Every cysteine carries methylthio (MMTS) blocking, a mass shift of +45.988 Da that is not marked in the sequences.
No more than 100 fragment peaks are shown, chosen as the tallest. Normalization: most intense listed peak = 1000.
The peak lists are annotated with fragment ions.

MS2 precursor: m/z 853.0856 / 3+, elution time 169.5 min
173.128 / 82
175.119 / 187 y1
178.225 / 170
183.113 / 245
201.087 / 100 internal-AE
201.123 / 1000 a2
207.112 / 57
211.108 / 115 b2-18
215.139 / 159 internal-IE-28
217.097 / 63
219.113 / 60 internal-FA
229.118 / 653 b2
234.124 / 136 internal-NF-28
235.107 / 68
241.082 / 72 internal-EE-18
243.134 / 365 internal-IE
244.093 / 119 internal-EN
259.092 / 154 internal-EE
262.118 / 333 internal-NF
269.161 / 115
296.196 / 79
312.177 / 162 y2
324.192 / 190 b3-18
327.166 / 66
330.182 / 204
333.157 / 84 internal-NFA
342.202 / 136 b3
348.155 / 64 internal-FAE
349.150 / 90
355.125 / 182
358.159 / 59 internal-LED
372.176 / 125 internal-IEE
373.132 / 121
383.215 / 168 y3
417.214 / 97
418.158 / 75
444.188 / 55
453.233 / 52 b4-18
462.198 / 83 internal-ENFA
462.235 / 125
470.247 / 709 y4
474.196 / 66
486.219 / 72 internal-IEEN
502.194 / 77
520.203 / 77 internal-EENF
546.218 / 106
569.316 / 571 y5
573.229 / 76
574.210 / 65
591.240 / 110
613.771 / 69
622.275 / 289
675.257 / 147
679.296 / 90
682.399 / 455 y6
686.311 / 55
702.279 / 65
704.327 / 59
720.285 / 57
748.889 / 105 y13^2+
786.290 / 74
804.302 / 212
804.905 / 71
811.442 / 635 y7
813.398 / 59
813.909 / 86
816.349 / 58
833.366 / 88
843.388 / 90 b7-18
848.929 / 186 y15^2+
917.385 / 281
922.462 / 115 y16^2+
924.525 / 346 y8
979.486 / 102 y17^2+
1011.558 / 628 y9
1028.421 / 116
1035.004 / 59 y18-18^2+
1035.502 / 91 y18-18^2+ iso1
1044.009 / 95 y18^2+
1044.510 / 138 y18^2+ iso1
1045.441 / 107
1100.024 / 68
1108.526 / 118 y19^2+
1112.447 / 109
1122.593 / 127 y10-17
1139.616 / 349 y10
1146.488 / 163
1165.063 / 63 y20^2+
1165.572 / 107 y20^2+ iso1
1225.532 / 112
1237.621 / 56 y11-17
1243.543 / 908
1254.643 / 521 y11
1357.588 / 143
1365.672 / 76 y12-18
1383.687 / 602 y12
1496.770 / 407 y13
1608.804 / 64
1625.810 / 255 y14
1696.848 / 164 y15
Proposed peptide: EVIEENFAELEDQSLEIVSAHR - very strong
Formula: C110H173N29O41; Protein match: LINE-1 type transposase domain-containing protein 1 (L1td1, Q587J6); Position in protein: 642-663; Protein's organism: Mus musculus; Measured neutral mass: 2556.235 Da
Apparently also in the isolation window: LSFNPTQLEEQCHI, 2+, precursor 852.89. Ions: y2 269.161, y3 418.158, b4 462.235, y4 546.218, y5 675.257, y6 804.302, y7 917.385, y8 1045.441, y9 1146.488, y10 1243.543, y11 1357.588

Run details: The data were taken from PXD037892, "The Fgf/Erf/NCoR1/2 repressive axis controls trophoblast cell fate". Species of origin: Mus musculus. The study asks how Fgf/Erk signalling inhibition in mouse trophoblast stem cells turns the repressor Erf into a partner of the NCoR1/2 co-repressor complex to drive differentiation. Flag-tagged Erf or Tbl1x was pulled down from nuclear extracts of PD0325901-treated cells and interactors were identified by mass spectrometry. These two runs are Tbl1x-3xFlag pull-downs after PD treatment. The sample: strain: TSGFP trophoblast stem cell line; material: trophoblast stem cells; genotype: Tbl1x-3xFlag overexpression; treatment: PD0325901; dose: 3 µM; extract: anti-FLAG co-immunoprecipitation of nuclear extract, on-bead digest; method: Orbitrap Fusion Lumos. Digested with trypsin. Fragmentation = HCD.